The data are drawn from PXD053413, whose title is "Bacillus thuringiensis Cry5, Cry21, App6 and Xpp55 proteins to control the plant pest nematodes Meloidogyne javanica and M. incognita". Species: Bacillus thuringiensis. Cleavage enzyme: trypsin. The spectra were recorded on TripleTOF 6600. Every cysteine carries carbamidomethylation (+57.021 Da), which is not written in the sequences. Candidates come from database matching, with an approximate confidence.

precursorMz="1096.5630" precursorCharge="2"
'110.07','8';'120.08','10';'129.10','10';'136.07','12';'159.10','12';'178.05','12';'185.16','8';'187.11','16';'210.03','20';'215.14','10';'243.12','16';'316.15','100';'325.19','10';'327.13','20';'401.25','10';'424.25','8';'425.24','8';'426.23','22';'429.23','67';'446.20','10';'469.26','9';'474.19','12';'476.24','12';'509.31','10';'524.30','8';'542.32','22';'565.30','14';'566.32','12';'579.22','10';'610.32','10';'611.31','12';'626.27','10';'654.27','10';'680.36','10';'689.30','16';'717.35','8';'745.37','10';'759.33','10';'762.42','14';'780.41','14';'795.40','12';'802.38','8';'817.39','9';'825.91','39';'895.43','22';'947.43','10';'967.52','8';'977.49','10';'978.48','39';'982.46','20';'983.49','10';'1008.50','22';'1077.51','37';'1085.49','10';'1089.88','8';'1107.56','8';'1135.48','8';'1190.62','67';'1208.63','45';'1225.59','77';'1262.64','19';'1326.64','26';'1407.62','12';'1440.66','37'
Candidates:
1. SVEIIPLNTPGYIEEYAGAR (probable)
Formula: C99H154N24O32
Calculated monoisotopic mass: 2191.1161 Da
Matched intensity: 37%
Residues whose order the peaks leave open: S1-V2, P6-L7, P10-R20
Identified fragments:
'110.07','8' "?";'120.08','10' "?";'129.10','10' "?";'136.07','12' "imm(Y)";'159.10','12' "?";'178.05','12' "?";'185.16','8' "?";'187.11','16' "b2";'210.03','20' "?";'215.14','10' "?";'243.12','16' "?";'316.15','100' "b3";'325.19','10' "internal-PLN";'327.13','20' "?";'401.25','10' "?";'424.25','8' "?";'425.24','8' "?";'426.23','22' "internal-PLNT";'429.23','67' "b4";'446.20','10' "?";'469.26','9' "?";'474.19','12' "?";'476.24','12' "?";'509.31','10' "?";'524.30','8' "b5-H2O";'542.32','22' "b5";'565.30','14' "?";'566.32','12' "?";'579.22','10' "?";'610.32','10' "?";'611.31','12' "?";'626.27','10' "?";'654.27','10' "?";'680.36','10' "?";'689.30','16' "?";'717.35','8' "?";'745.37','10' "?";'759.33','10' "?";'762.42','14' "?";'780.41','14' "?";'795.40','12' "?";'802.38','8' "?";'817.39','9' "y15-NH3²⁺";'825.91','39' "y15²⁺";'895.43','22' "?";'947.43','10' "?";'967.52','8' "?";'977.49','10' "?";'978.48','39' "?";'982.46','20' "?";'983.49','10' "?";'1008.50','22' "?";'1077.51','37' "?";'1085.49','10' "?";'1089.88','8' "?";'1107.56','8' "?";'1135.48','8' "?";'1190.62','67' "?";'1208.63','45' "?";'1225.59','77' "y11";'1262.64','19' "?";'1326.64','26' "y12";'1407.62','12' "?";'1440.66','37' "y13"